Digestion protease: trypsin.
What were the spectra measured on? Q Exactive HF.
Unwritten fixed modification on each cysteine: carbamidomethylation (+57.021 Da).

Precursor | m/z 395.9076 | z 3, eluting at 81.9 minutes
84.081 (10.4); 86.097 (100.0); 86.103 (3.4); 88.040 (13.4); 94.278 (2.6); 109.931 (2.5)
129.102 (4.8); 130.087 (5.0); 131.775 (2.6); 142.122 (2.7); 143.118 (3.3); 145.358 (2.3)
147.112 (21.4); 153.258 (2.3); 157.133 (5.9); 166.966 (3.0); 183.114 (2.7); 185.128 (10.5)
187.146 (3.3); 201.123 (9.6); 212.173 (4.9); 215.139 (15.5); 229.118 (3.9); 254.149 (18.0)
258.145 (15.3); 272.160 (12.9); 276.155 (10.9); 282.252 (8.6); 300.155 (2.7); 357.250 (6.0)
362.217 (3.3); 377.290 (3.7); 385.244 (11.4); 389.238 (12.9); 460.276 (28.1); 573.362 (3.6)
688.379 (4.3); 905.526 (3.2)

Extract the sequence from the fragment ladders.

For the precursor at m/z 395.9076 in charge state 3+, the neutral mass is 1184.701 Da.

With water plus a proton (19.018) as the starting point, the y ladder from the C-terminus reads:
y1 147.112: +128.094 = K
y2 276.155: +129.043 = E
y3 389.238: +113.083 = L/I
y4 460.276: +71.038 = A
y5 573.362: +113.086 = L/I
y6 688.379: +115.017 = D
Interval from the last y ion to the full peptide (MH+): 497.33 = a gap, left open

b series, read from the N-terminus, beginning at a proton (1.007):
b2 215.139: +214.132 = a gap that may be L/I + T (this step gives no order)
b3 272.160: +57.021 = G
b4 385.244: +113.084 = L/I

Given the precursor mass, the b ion at 385.244 and the y ion at 688.379 break bonds that are 113.09 apart: L/I

That gives {214.132}GLLDLALEK; these steps do not settle the rest. Read L as L or I.

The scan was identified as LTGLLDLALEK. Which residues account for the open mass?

214.132: LT, 214.132 by calculation
Calculated mass 1184.702 Da; observed 1184.701 Da.

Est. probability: 0.99
Annotated peaks: 84.081 -> imm K-17; 86.097 -> imm L/I; 88.040 -> imm D; 129.102 -> y1-18; 130.087 -> y1-17; 147.112 -> y1; 157.133 -> internal LA-28; 185.128 -> internal LA; 187.146 -> a2; 201.123 -> internal LD-28; 215.139 -> b2; 229.118 -> internal LD; 254.149 -> b3-18; 258.145 -> y2-18; 272.160 -> b3; 276.155 -> y2; 300.155 -> internal DLA; 357.250 -> a4; 385.244 -> b4; 389.238 -> y3; 460.276 -> y4; 573.362 -> y5; 688.379 -> y6